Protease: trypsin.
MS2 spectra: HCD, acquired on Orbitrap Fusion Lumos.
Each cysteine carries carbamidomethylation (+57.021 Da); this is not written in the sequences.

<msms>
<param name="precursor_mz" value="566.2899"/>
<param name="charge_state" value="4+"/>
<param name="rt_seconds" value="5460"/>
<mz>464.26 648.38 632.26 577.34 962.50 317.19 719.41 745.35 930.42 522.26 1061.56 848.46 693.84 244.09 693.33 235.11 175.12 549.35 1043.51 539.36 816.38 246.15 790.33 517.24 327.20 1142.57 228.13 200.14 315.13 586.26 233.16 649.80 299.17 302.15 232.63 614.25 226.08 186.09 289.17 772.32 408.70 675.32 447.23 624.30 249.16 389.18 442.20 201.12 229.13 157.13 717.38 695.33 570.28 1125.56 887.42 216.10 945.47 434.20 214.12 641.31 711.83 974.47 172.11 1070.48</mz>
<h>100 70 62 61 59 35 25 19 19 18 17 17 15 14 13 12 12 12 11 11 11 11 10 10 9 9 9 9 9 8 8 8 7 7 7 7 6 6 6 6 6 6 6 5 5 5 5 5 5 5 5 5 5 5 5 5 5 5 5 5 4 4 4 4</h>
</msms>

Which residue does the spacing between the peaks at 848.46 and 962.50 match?
Subtraction gives 114.04, which matches the residue mass of asparagine (N) (114.04).

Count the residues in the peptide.
Residue count: 23.

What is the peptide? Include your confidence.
{"GTPGFSGADLANLVNEAALFAAR": 0.99}

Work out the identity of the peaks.
175.12: y1 +R, 246.15: y2 +A, 317.19: y3 +A, 464.26: y4 +F, 232.63: y4²⁺, 577.34: y5 +L, 289.17: y5²⁺, 648.38: y6 +A, 719.41: y7 +A, 848.46: y8 +E, 962.50: y9 +N, 1061.56: y10 +V, 790.33: b9, 229.13: y2-NH3, 447.23: y4-NH3, 945.47: y9-NH3, 442.20: b5-H2O, 586.26: b7-H2O, 772.32: b9-H2O, 1070.48: b12-H2O, 228.13: a3, 186.09: internal AN, 214.12: internal VN, 216.10: internal SGA, 226.08: internal NE-H2O, 235.11: internal FS, 244.09: internal NE, 299.17: internal LAN, 302.15: internal PGF, 315.13: internal NEA, 327.20: internal NLV, 389.18: internal PGFS, 517.24: internal PGFSGA

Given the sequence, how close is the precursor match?
Theoretical m/z = 566.2933, thus error = -6.0 ppm.